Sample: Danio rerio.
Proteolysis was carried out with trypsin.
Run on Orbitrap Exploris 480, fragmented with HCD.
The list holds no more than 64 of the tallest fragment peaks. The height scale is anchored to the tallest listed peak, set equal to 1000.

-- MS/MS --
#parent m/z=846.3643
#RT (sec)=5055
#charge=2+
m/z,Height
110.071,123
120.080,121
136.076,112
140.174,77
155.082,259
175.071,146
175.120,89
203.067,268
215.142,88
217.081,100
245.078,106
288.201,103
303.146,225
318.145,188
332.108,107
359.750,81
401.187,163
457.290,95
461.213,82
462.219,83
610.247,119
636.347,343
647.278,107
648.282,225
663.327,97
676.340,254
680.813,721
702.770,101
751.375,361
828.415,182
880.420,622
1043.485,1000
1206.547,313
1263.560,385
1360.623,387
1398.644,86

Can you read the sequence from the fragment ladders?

The neutral mass calculated from the precursor m/z 846.3643 and charge 2+ is 1690.714 Da.

y series, C-terminal end first, starting from the mass of water plus a proton (19.018):
y1 175.120: +156.102 = R
y2 288.201: +113.081 = L/I
y ion 636.347: +348.146 = residues left unassigned
y ion 751.375: +115.028 = D
y ion 880.420: +129.045 = E
y ion 1043.485: +163.065 = Y
y ion 1206.547: +163.062 = Y
y ion 1263.560: +57.013 = G
y ion 1360.623: +97.063 = P
Mass difference, last y ion to MH+: 331.10 = residues left unassigned

b series, N-terminal end first, starting from the mass of a proton (1.007):
b2 203.067: +202.060 = a gap that may be A + M, or D + S (this step gives no order)
b3 332.108: +129.041 = E

Combined: [gap 202.060]EPGYYED[gap 348.146]LR. These steps give only the mass of each gap. L = Leu or Ile.

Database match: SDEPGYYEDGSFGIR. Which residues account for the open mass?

SD accounts for the 202.060 gap (calc. 202.059).
GSFG accounts for the 348.146 gap (calc. 348.143).
Its calculated mass is 1690.711 Da, and the precursor gives 1690.714.

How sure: 0.99
Marked peaks: 120.080 = F immonium, 136.076 = Y immonium, 155.082 = PG internal, 175.071 = a2+, 175.120 = y1+, 203.067 = b2+, 217.081 = DE-CO internal, 245.078 = DE internal, 288.201 = y2+, 318.145 = PGY internal, 332.108 = b3+, 636.347 = y6+, 680.813 = y12++, 751.375 = y7+, 880.420 = y8+, 1043.485 = y9+, 1206.547 = y10+, 1263.560 = y11+, 1360.623 = y12+